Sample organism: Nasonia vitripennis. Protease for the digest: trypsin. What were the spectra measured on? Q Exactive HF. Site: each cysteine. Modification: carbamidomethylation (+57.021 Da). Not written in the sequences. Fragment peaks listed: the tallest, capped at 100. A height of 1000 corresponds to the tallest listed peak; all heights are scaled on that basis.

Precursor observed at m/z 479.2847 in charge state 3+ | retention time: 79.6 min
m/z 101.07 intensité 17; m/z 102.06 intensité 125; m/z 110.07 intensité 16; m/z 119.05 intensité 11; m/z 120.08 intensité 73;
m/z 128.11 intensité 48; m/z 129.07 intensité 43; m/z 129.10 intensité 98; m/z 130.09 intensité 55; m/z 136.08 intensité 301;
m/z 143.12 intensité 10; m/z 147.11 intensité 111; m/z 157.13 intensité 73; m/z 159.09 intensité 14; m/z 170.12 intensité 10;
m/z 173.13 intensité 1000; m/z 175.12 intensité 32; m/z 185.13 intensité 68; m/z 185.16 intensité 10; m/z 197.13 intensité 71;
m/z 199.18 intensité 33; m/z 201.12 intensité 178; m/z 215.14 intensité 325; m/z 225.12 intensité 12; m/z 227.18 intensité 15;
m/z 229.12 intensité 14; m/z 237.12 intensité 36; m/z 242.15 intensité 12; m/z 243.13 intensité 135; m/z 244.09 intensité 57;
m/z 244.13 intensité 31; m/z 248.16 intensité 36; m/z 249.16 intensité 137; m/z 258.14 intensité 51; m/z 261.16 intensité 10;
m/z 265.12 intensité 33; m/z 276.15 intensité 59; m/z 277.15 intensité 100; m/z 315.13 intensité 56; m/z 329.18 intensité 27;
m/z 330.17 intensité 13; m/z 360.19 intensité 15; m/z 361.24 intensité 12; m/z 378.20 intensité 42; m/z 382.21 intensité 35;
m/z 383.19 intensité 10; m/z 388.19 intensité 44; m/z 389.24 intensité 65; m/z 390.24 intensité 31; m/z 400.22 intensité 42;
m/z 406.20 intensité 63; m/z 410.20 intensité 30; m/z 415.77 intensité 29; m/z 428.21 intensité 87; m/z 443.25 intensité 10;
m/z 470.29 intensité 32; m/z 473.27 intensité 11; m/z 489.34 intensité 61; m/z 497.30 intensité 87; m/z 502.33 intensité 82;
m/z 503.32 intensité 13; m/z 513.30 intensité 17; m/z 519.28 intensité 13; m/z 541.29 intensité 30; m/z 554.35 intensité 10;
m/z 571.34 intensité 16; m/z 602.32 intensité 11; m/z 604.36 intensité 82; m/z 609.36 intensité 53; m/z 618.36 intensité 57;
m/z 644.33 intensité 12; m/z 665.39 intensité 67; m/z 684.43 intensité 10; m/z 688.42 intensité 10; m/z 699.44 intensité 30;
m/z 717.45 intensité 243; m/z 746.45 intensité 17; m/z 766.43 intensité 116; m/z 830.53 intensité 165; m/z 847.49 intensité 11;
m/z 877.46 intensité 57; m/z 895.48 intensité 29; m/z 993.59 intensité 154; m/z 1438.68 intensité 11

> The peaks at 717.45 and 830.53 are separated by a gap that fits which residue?
The distance between the peaks is 113.08, which fits the residue mass of leucine or isoleucine (L/I), 113.08.

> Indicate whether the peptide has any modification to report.
No modifications to list.

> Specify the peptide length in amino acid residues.
Number of residues: 12.

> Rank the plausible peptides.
{"SIEIYILDKLTK": "near certain, 99%"}

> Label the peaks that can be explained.
102.06 -> immonium E, 129.10 -> y1-18, 130.09 -> y1-17, 136.08 -> immonium Y, 147.11 -> y1, 173.13 -> a2, 197.13 -> int. LT-18, 199.18 -> int. IL-28, 201.12 -> b2, 215.14 -> int. LT, 225.12 -> int. IE-18, 227.18 -> int. IL, 229.12 -> int. LD, 243.13 -> int. IE, 248.16 -> y2, 249.16 -> int. IY-28, 277.15 -> int. IY, 330.17 -> b3, 361.24 -> y3, 388.19 -> int. EIY-18, 390.24 -> int. IYI, 406.20 -> int. EIY, 415.77 -> y7^2+, 443.25 -> b4, 470.29 -> int. ILDK, 473.27 -> precursor-18^3+, 489.34 -> y4, 497.30 -> y8^2+, 503.32 -> int. IYIL, 519.28 -> int. IEIY, 604.36 -> y5, 609.36 -> y10-18^2+, 618.36 -> y10^2+, 699.44 -> y6-18, 717.45 -> y6, 830.53 -> y7, 993.59 -> y8
Likely co-fragmented peptide: LAGADIETYLLEK (3+, m/z 479.26): 185.13 -> b2, 242.15 -> b3, 276.15 -> y2, 389.24 -> y3, 428.21 -> b5, 502.33 -> y4, 665.39 -> y5, 766.43 -> y6, 895.48 -> y7